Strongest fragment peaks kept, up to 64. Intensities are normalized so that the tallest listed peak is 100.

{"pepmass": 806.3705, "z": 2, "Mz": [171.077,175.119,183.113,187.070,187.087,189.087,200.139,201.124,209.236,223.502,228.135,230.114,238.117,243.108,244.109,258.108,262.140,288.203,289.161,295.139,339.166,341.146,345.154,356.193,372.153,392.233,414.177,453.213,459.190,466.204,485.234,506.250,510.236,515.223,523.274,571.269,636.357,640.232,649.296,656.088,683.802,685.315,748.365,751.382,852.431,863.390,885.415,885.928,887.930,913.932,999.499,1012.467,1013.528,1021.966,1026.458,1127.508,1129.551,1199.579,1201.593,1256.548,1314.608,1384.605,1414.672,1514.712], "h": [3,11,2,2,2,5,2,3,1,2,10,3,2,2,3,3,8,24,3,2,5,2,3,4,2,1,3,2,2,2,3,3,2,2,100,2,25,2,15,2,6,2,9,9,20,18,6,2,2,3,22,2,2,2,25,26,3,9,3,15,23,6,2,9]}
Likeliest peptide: LNQETYDVMDDIR
Est. probability: 99%
Formula: C67H106N18O26S | Explained intensity: 36% | Species: Nitrososphaera viennensis | Order not shown by the fragments: L1-N2, M9-D11
Peak assignments:
- 175.12: y1+
- 200.14: a2+
- 228.14: b2+
- 288.20: y2+
- 339.17: b3-NH3+
- 356.19: b3+
- 372.15: NQE internal
- 485.23: b4+
- 649.30: y5+
- 683.80: y11-H2O++
- 748.37: y6+
- 863.39: y7+
- 1026.46: y8+
- 1127.51: y9+
- 1256.55: y10+
- 1384.61: y11+

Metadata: The sample under study is from Nitrososphaera viennensis EN76. The sample: strain: EN76; material: cells; treatment: copper limitation (TETA chelator); time: 13 days; extract: TRIzol protein extract. The proteins had been digested by trypsin. Data acquired on Q Exactive Plus. The software merged each recognised isotope cluster into one peak at charge 1.